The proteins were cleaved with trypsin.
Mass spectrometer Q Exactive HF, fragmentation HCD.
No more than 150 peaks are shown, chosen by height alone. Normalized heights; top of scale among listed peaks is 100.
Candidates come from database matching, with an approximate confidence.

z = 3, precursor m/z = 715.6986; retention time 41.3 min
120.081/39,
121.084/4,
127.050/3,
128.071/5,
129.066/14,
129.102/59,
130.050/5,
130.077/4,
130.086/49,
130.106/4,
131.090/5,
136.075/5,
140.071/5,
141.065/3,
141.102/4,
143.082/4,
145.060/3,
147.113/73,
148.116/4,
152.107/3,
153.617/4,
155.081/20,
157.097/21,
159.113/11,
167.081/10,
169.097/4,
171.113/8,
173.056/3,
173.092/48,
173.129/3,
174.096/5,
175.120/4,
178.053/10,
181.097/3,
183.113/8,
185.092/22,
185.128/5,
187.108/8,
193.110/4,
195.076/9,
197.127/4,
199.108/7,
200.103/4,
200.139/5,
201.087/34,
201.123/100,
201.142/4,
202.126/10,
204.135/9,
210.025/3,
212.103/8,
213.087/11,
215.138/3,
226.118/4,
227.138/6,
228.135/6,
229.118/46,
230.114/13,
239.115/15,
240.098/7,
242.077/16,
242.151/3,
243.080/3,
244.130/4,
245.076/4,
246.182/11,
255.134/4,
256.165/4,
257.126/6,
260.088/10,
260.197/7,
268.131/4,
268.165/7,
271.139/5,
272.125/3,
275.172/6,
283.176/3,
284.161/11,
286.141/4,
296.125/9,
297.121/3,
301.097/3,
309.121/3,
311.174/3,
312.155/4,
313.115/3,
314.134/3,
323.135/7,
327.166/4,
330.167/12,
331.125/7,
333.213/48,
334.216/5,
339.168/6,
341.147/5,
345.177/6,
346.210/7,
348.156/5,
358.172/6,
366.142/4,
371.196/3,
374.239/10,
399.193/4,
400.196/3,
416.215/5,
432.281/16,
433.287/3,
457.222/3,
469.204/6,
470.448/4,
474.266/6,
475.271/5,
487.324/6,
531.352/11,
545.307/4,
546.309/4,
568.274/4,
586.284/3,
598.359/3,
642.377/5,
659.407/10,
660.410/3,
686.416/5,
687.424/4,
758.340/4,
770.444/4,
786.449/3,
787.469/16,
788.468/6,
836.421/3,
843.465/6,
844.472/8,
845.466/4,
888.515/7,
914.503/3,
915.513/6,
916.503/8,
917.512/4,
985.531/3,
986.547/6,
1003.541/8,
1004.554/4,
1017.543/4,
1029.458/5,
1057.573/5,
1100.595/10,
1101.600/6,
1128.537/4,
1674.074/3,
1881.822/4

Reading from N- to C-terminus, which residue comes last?
K (lysine).

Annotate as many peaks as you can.
y1 +K	147.113
y2 +V	246.182
y3 +S	333.213
y4 +V	432.281
y5 +V	531.352
y6 +Q	659.407
y7 +Q	787.469
y8 +T	888.515
y9 +E	1017.543
b2 +AE	201.087
b3 +F	348.156
b7	758.340
b10 +VDG	1029.458
b11 +V	1128.537
y1-H2O	129.102
y1-NH3	130.086
y6-NH3	642.377
y7-NH3	770.444
a2	173.092
internal GVE-H2O	268.131
internal VDG	272.125
internal GVE	286.141
internal VET-H2O	312.155
internal VET	330.167
internal TQQ	358.172
internal VDGV	371.196
internal FATH	457.222
imm F	120.081
imm F 13C	121.084
y1-NH3 13C	131.090
y1 13C	148.116
a2 13C	174.096
y3 13C	334.216
y4 13C	433.287
y6 13C	660.410
y7 13C	788.468

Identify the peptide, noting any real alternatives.
AEFATHTVDGVETQQVVSVK
Confidence: 0.99
Alternative assignments: none

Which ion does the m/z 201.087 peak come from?
m/z 201.087, ion b2, the first 2 residues (AE), charge 1+.

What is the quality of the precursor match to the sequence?
Error -0.5 ppm vs. calculated m/z 715.6989.

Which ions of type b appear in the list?
b2, b3, b7, b10 and b11.

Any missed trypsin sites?
None.